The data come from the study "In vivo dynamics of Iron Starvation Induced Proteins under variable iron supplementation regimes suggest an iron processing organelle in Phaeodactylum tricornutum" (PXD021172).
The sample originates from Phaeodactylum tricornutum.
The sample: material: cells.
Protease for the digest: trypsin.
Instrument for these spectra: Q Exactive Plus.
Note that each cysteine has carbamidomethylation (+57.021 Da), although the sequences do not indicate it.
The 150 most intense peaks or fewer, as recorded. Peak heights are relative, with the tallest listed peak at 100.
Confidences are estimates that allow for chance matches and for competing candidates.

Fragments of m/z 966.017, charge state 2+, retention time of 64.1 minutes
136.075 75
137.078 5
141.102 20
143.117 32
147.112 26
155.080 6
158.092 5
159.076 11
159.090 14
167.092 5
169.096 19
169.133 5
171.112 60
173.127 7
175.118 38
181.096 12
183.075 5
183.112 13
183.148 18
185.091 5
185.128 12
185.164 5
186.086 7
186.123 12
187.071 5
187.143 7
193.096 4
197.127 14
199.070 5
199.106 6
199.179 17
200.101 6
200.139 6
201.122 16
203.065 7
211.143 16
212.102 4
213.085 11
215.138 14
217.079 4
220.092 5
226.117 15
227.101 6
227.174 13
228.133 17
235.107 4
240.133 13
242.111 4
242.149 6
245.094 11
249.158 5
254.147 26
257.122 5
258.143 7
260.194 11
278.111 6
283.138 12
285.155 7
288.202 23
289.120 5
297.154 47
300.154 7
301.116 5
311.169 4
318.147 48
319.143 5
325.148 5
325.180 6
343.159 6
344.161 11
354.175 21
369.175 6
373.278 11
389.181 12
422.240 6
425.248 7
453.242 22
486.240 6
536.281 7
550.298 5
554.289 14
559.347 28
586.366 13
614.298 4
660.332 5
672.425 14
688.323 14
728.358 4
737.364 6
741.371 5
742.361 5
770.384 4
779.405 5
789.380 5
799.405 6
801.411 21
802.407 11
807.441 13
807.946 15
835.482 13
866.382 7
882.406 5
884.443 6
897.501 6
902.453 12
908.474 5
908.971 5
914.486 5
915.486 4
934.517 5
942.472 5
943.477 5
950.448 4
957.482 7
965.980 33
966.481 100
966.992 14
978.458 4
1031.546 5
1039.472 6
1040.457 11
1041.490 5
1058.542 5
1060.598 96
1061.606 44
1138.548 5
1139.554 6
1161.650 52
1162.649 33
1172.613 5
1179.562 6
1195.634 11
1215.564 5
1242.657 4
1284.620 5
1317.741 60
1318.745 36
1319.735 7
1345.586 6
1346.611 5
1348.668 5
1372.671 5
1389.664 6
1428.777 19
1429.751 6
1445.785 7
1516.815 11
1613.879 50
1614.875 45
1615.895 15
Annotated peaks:
mz,ion
147.112,y1+
260.194,y2+
373.278,y3+
559.347,y5+
672.425,y6+
835.482,y7+
1060.598,y9+
1161.650,y10+
1317.741,y12+
1445.785,y13+
1516.815,y14+
1613.879,y15+
807.441,y15++
171.112,b2+
318.147,b3+
486.240,b5+
614.298,b6+
770.384,b8+
1372.671,b13+
1428.777,y13-NH3+
254.147,b3-CH4SO+
422.240,b5-CH4SO+
550.298,b6-CH4SO+
143.117,a2+
957.482,parent-NH3++
141.102,int. PA-CO
158.092,int. QG-CO
159.076,int. GE-CO
169.096,int. PA
173.127,int. VT-CO
181.096,int. TP-H2O
183.112,int. VT-H2O
186.086,int. QG
187.071,int. GE
199.106,int. TP
199.179,int. LI-CO
200.101,int. AQ
201.122,int. VT
226.117,int. PQ
227.174,int. LI
240.133,int. GVT-H2O
245.094,int. M(ox)P
257.122,int. AQG
258.143,int. GVT
285.155,int. QGV
297.154,int. PAQ
300.154,int. LGE
354.175,int. PAQG
389.181,int. PQY
453.242,int. PAQGV
554.289,int. PAQGVT
688.323,int. PQYLGE
136.075,immonium Y
137.078,immonium Y M+1
807.946,y15++ M+1
1061.606,y9+ M+1
1162.649,y10+ M+1
1318.745,y12+ M+1
1614.875,y15+ M+1
Shortlist:
#1 GLM(ox)PAQGVTPQYLGELIK (secure)
PTMs: oxidation on M3
Elemental formula: C87H143N21O26S
Share of listed intensity explained: 60%
Cleavages seen: 13 of 17
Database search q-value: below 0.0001
Protein match: AAA+ ATPase domain-containing protein (PTTT1_LOCUS62, A0A8J9X0E9)
Residues: 273-290
Measured neutral mass: 1930.019 Da
Order not fixed by the main ion series: G1-L2, G7-V8, P10-Q11, G14-E15